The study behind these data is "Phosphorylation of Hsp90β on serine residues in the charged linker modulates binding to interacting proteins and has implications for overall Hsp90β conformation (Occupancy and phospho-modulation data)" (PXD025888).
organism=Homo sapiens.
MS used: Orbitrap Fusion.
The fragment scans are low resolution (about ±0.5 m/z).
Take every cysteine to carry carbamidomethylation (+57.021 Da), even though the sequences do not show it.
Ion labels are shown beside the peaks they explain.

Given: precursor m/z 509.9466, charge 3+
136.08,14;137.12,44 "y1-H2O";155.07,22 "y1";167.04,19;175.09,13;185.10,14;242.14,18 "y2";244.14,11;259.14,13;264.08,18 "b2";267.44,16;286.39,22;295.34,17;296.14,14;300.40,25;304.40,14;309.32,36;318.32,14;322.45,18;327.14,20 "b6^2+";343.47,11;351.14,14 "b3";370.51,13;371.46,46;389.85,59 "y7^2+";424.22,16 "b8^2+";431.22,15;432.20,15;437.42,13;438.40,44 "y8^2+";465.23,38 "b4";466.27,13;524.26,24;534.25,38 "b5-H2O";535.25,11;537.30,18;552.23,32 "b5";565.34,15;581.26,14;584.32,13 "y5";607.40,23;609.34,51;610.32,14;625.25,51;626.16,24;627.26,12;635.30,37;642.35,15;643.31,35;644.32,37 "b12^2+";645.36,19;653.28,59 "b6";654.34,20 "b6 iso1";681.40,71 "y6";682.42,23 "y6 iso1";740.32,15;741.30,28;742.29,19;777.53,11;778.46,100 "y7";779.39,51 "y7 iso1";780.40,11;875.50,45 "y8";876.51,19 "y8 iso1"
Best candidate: R(+10)PSNSTPPPTQLSK(+8)
Chance of being right: 99%
Chemical formula: C52[13C]12H108N14[15N]6O22; Theoretical neutral mass: 1526.8172 Da; Precursor mass error: +0.5 ppm; Explained intensity: 49%; Backbone bonds with an ion: 10 of 13; Species: Homo sapiens; Stretches of unproven order: R1-P2, T10-L12